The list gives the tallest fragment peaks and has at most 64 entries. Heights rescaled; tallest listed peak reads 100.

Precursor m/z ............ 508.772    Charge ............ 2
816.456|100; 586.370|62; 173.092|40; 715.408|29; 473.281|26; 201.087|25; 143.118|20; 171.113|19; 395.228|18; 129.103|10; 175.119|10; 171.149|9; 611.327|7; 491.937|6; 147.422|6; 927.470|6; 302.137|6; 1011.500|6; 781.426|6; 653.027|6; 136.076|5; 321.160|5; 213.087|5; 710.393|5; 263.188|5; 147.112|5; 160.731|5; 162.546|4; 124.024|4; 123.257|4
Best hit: AETELNALR
Probability: 0.99
Modifications: none
Chemical formula: C42H73N13O16
Matched intensity: 64%
Bond coverage: 5 of 8
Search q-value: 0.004
Labelled peaks: 175.119 [y1] | 473.281 [y4] | 586.370 [y5] | 715.408 [y6] | 816.456 [y7] | 201.087 [b2] | 302.137 [b3] | 173.092 [a2]

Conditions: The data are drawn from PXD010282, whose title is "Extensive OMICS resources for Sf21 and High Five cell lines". The study's record names Spodoptera frugiperda and Trichoplusia ni. The sample: strain: High Five; material: cells; extract: tryptic peptides, high pH reversed-phase prefractionated; method: MaxQuant Andromeda peak list, HCD FTMS. The digestion used trypsin. Processing: isotope clusters collapsed and converted to charge 1; other peaks left as measured.